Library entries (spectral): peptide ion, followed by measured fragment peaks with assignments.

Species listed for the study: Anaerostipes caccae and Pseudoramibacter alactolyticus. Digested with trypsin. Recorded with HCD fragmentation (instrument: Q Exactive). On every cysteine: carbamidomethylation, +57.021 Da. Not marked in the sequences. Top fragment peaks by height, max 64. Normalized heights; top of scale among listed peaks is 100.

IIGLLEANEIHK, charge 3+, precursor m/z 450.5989
97.065 12
101.072 10
102.056 8 imm. E
104.053 6
109.065 6
110.072 32 imm. H
111.045 4
113.060 5
115.076 6
115.087 5
119.082 10
120.081 23
122.071 5
129.102 46 y1-H2O
130.087 18 y1-NH3
136.076 18
138.067 5
139.076 6
141.104 5
143.118 49 IG-CO internal
147.113 27 y1
153.091 6
155.107 6
159.091 6
169.086 16
170.060 7
171.113 34 IG internal
175.120 13
177.092 4
199.181 100 a2
215.139 21 LE-CO internal
227.176 21 b2
230.113 5
243.134 10 LE internal
244.092 5 NE internal
251.150 7 IH internal
260.197 5
266.161 16 y2-H2O
266.188 5 b3-H2O
284.171 36 y2
284.198 20 b3
300.156 5
350.459 4
369.283 6
411.706 7 y7-H2O++
413.240 6 GLLE internal
475.296 7
477.257 15 y8++
526.293 7 y4
565.271 7
601.405 6
614.334 8
640.336 13 y5
656.215 6
694.317 5
698.400 6
711.378 48 y6
742.376 5
822.404 16 y7-H2O
840.293 4
840.422 51 y7
935.494 5 y8-H2O
953.512 21
1118.979 6
Confidence: 99%

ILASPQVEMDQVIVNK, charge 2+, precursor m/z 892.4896
126.692 10
129.102 49 y1-H2O
136.075 25
143.118 16
147.113 23 y1
155.082 13
163.738 10
175.118 15
199.181 51 a2
200.139 15
211.147 16
221.091 14
226.027 13
226.118 55 PQ internal
227.175 74 b2
229.119 16 VE internal
261.155 45 y2
292.128 14
298.212 28 b3
299.078 16
325.189 17 PQV internal
326.208 55
360.226 54 y3
363.057 15
374.212 16
385.242 22 b4
473.309 19 y4
483.263 18
506.506 19
593.223 17
653.816 17
674.329 15
700.369 71 y12++
738.862 19
803.632 21
838.444 21
883.972 25 p-NH3++
927.432 25
946.510 38 y8
960.482 27
1040.522 26
1075.551 54 y9
1174.620 57 y10
1399.728 100 y12
1459.774 33
Confidence: 99%

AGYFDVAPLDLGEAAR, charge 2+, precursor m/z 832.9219
120.081 20 imm. F
127.086 4
129.102 12
133.043 4
136.076 45 imm. Y
147.112 11
155.081 4
169.134 8
175.119 6 y1
183.113 5
197.127 9
199.181 17
201.123 16 LD-CO internal
215.139 15
217.082 6
226.119 4
227.175 11
229.117 5 LD internal
242.149 7
243.134 10
244.129 8
263.103 4 FD internal
270.107 8
282.146 4
286.140 4 DVA internal
292.129 13 b3
326.172 4 PLD internal
377.111 5
385.137 15
425.298 4
426.165 7 YFD internal
458.184 5
471.260 5 y9++
475.288 5
480.209 4
483.187 4 GYFD internal
486.183 5
503.264 6 y5
508.222 7
539.254 6
551.253 4
554.222 5 b5
616.342 22 y6
625.278 5
657.305 5
699.363 5
716.436 10
731.378 7 y7
836.392 6
844.463 5 y8
900.378 11
912.558 18
924.487 5 y9-NH3
941.507 100 y9
1012.540 64 y10
1013.558 18
1050.505 11
1111.614 18 y11
1211.546 5
1226.637 20 y12
1373.711 9 y13
1374.624 7
1438.613 10
1439.635 6
Confidence: 99%

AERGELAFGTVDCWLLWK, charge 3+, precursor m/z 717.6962
156.039 11
159.092 26 imm. W
173.129 15 TV-CO internal
179.973 13
183.113 15 TV-H2O internal
201.123 17 TV internal
215.138 16
333.192 40 y2
446.276 25 y3
727.378 100 b7
736.367 23
745.444 25 y5
785.386 20
846.447 32
847.430 21
874.453 36
905.472 36 y6
931.464 27 b9
964.457 25
965.482 26
1014.499 26 b10-H2O
1020.497 81 y7
1032.508 28 b10
Confidence: 99%